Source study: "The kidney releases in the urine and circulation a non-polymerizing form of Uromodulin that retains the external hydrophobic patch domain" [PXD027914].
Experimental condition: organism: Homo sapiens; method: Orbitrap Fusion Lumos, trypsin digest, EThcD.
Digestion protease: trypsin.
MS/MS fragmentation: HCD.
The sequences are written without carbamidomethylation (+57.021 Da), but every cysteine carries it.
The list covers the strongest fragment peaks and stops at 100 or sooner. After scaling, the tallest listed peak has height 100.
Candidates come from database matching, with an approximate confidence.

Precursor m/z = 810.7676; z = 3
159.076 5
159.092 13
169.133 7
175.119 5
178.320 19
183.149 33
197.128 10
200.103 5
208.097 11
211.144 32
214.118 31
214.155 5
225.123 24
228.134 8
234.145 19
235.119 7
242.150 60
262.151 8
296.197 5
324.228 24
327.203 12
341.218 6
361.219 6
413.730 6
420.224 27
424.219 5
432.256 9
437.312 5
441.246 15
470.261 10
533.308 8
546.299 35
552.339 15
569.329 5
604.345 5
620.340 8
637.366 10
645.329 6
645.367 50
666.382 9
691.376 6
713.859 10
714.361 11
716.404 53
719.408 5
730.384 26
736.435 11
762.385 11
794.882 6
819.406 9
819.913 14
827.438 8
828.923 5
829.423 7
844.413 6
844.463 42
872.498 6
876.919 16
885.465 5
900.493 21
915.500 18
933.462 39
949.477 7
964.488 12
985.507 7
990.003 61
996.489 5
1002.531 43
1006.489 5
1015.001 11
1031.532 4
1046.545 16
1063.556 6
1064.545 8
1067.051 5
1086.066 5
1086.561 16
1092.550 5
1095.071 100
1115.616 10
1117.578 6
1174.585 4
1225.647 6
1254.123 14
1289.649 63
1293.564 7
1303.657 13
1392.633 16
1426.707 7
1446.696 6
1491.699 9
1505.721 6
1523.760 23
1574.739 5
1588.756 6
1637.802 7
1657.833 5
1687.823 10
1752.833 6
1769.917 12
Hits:
#1 LQPLLLDNPHPEVSWSALWSK, probability 75%
#2 IQPLLLDNPHPEVSWSALWSK, probability 25%
Fragment ions (top candidate):
159.076  internal SA
159.092  imm W
183.149  internal PL-CO
211.144  internal PL
214.155  a2
225.123  b2-NH3
234.145  y2
235.119  internal PH
242.150  b2
324.228  internal PLL
420.224  y3
437.312  internal PLLL
533.308  y4
552.339  internal PLLLD
604.345  y5
645.329  y11 2+
666.382  internal PLLLDN
691.376  y6
713.859  y12 2+
714.361  y12 2+ iso1
730.384  y19 3+
762.385  y13 2+
819.406  y14 2+
819.913  y14 2+ iso1
876.919  y15 2+
933.462  y16 2+
964.488  y8
990.003  y17 2+
1046.545  y18 2+
1063.556  y9
1086.066  y19-H2O 2+
1086.561  y19-NH3 2+
1095.071  y19 2+
1174.585  y10-H2O
1289.649  y11
1426.707  y12
1523.760  y13
1637.802  y14
1752.833  y15